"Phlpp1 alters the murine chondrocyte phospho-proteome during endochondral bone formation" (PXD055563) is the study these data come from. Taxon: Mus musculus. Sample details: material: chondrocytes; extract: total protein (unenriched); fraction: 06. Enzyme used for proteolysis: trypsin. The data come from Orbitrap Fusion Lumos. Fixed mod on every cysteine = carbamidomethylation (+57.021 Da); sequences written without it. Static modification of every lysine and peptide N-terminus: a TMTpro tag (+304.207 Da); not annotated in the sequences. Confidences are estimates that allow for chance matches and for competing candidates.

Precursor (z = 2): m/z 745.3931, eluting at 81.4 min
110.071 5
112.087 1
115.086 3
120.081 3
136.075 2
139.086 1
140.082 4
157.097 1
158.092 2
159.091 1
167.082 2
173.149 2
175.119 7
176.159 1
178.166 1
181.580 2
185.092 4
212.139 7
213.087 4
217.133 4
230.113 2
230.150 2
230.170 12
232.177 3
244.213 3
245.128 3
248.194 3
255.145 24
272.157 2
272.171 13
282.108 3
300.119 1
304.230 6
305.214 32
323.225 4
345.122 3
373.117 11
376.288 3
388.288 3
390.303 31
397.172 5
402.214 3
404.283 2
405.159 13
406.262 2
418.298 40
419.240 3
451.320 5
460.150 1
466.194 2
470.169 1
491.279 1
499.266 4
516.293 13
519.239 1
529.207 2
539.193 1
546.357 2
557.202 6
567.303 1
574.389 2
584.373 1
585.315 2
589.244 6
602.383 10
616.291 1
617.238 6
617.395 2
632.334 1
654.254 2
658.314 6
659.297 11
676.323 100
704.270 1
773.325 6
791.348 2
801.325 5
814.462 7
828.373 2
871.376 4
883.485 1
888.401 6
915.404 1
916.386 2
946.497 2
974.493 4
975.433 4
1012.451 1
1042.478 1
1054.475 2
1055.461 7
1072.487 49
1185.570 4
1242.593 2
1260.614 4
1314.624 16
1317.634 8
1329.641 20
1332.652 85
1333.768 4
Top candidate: LPSPDCPFPR
ID confidence: secure, 99%
Modified residues: only the fixed ones
Chemical formula: C61[13C]7H105N15[15N]2O18S
Theoretical neutral mass: 1488.7720 Da
Error: -0.2 ppm
Explained intensity: 62%
Backbone bonds with an ion: 9 of 9
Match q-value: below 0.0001
Precursor neutral mass: 1488.772 Da
Order not shown by the fragments: none
Fragment ions:
imm R-NH3: 112.087
imm F: 120.081
int PS-CO: 157.097
y1-NH3: 158.092
int PS-H2O: 167.082
y1: 175.119
int PS: 185.092
int PD: 213.087
int PF-CO: 217.133
int PF: 245.128
y2-NH3: 255.145
y2: 272.171
int SPD-H2O: 282.108
int SPD: 300.119
tag ion: 305.214
int PDC: 373.117
a1: 390.303
int PSPD: 397.172
y3-NH3: 402.214
int CPF: 405.159
b1: 418.298
y3: 419.240
int SPDC: 460.150
int PDCP: 470.169
y4-NH3: 499.266
y4: 516.293
int PSPDC: 557.202
a3: 574.389
b3-H2O: 584.373
b3: 602.383
int PDCPF: 617.238
int PSPDCP: 654.254
y5-NH3: 659.297
y5: 676.323
y6: 791.348
b5: 814.462
y7-NH3: 871.376
y7: 888.401
a6: 946.497
b6: 974.493
y8: 975.433
y9-H2O: 1054.475
y9-NH3: 1055.461
y9: 1072.487